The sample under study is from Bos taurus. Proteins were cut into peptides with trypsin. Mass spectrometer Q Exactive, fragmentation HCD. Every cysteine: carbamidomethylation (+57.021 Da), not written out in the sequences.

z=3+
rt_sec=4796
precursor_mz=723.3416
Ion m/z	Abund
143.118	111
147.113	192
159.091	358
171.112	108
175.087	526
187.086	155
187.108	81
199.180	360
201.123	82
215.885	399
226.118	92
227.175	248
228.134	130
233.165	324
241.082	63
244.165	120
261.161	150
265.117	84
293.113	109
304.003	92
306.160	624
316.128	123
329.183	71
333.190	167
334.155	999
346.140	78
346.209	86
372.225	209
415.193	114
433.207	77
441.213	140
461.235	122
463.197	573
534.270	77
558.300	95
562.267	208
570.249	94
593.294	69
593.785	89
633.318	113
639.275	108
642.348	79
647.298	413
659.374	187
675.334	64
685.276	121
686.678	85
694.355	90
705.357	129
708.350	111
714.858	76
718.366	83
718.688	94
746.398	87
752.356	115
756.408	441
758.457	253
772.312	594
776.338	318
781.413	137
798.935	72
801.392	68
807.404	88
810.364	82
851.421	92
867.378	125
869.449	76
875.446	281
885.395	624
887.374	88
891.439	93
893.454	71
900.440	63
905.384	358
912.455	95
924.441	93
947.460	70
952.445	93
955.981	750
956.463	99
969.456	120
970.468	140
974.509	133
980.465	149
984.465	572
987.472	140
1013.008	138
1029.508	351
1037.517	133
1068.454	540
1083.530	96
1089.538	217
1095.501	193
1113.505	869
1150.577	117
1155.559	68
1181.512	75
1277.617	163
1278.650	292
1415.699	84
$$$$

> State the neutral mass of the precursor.
2167.003 Da, found by subtracting 1.00728 from the m/z and multiplying the difference by 3.

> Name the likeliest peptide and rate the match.
LLTETENWLYEEGEDQAK, probability 99%

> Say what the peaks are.
| m/z | ion |
|---|---|
| 147.113 | y1 |
| 159.091 | imm. W |
| 199.180 | a2 |
| 201.123 | y2-NH3 |
| 227.175 | b2 |
| 329.183 | y3-NH3 |
| 346.209 | y3 |
| 461.235 | y4 |
| 647.298 | y6 |
| 776.338 | y7 |
| 801.392 | b7 |
| 887.374 | y8-H2O |
| 905.384 | y8 |
| 969.456 | b8-H2O |
| 987.472 | b8 |
| 1068.454 | y9 |
| 1083.530 | b9-NH3 |

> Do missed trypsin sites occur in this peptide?
None present.

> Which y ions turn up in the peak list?
y1, y3, y4, y6, y7, y8 and y9.

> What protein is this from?
Heat shock protein 105 kDa (HSPH1, Q0IIM3), residues 669 to 686.